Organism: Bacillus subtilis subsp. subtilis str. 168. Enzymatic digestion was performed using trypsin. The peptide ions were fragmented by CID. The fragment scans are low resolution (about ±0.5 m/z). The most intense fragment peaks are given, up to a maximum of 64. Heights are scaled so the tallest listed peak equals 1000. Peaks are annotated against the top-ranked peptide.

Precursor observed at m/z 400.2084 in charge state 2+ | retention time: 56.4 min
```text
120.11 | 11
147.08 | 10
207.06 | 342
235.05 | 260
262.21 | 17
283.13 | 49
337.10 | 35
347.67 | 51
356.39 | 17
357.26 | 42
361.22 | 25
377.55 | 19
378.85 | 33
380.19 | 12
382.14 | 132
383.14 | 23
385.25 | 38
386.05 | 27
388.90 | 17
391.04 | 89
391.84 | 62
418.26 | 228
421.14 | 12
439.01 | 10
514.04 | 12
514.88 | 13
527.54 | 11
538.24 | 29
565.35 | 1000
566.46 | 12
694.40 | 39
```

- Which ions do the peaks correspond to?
  - y2 +RS, 262.21
- y3 +V, 361.22
- y4 +G, 418.26
- y5 +F, 565.35
- y5^2, 283.13
- b2 +SF, 235.05
- b3 +F, 382.14
- b5 +GV, 538.24
- a2, 207.06
- parent-H2O^2, 391.04
- imm(F), 120.11
- b3 isotope, 383.14
- y5 isotope, 566.46

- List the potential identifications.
  SFFGVRS - almost certain, 99%

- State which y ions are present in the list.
  y2, y3, y4 and y5.

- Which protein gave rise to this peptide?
  Septum site-determining protein MinD (minD, Q01464), residues 262 to 268.